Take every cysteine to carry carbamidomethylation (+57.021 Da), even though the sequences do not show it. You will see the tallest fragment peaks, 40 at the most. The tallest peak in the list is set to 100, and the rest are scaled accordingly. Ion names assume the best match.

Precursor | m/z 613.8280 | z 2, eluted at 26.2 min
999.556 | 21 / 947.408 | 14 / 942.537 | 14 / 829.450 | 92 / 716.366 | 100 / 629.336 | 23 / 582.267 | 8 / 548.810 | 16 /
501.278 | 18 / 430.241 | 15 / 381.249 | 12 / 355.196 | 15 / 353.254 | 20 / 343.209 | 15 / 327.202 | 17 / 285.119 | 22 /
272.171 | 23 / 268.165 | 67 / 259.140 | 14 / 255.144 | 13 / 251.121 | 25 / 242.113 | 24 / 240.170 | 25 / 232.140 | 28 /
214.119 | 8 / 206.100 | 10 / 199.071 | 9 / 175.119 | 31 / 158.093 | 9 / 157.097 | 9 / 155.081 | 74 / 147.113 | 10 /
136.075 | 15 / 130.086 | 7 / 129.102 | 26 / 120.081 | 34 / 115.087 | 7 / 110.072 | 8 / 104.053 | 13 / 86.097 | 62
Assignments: 716.366 [y(7)+], 829.450 [y(8)+], 155.081 [internal PG], 268.165 [internal PGI], 86.097 [imm. L/I], 175.119 [y(1)+], 272.171 [y(2)+], 629.336 [y(6)+], 285.119 [b(3)+], 999.556 [y(10)+], 501.278 [y(5)+], 548.810 [y(11)++], 430.241 [y(4)+], 343.209 [y(3)+], 942.537 [y(9)+], 255.144 [y(2)-NH3+], 381.249 [internal PGII], 158.093 [y(1)-NH3+]
Putative IDs:
1. [Carbamyl]-SPGIISQASAPR | almost certain
Molecular formula: C51H87N17O18
Calculated mass: 1225.6415 Da
From protein: Dematin (DMTN, Q08495)
Position in protein: 105-116
Stretches of unproven order: none

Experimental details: This one is from Homo sapiens. Digestion enzyme: trypsin. The fragmentation method was HCD.